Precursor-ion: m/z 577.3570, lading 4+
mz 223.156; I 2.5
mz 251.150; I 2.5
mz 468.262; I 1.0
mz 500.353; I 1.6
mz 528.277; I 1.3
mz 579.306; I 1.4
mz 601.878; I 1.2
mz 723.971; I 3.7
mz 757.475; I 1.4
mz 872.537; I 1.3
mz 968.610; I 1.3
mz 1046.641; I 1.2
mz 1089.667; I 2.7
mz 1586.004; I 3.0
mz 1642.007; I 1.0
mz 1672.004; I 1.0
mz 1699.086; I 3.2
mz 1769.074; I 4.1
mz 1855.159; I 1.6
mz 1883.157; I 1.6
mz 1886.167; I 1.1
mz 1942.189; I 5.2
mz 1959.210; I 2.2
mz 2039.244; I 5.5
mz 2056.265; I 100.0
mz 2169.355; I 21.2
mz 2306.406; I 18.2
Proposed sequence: HLPGWLRPILRPLAWLVLR
Chance of being right: 90%
Close rivals: none close
PTMs: none
Calculated mass: 2305.4052 Da
Share of listed intensity explained: 89%
Source protein: Dehydrogenase/reductase SDR family member 13 (Dhrs13, Q5SS80)
Organism: Mus musculus
Precursor neutral mass: 2305.399 Da
Residues the ladder does not order: G4-R7, P8-L13, A14-W15, L16-R19
Peak annotations:
223.156 → a2
251.150 → b2
468.262 → int. PLAW
500.353 → y4
723.971 → y12²⁺
757.475 → y6
1586.004 → y13-NH3
1699.086 → y14-NH3
1942.189 → y16-NH3
1959.210 → y16
2039.244 → y17-NH3
2056.265 → y17
2169.355 → y18
2306.406 → precursor

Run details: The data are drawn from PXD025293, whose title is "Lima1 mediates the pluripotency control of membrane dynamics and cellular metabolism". The analysed material came from Mus musculus. Proximity-biotinylated lysates (1 mg) digested with LysC/trypsin; biotinylated peptides enriched with anti-biotin antibody beads; C18 Stage tips; nanoElute C18 90 min gradient; timsTOF Pro positive mode PASEF. The sample: treatment: proximity-dependent biotinylation of Lima1 interactors; extract: anti-biotin antibody enrichment of biotinylated peptides. Proteolysis: trypsin. Measured on timsTOF Pro. Processing: isotope clusters collapsed and converted to charge 1; other peaks left as measured.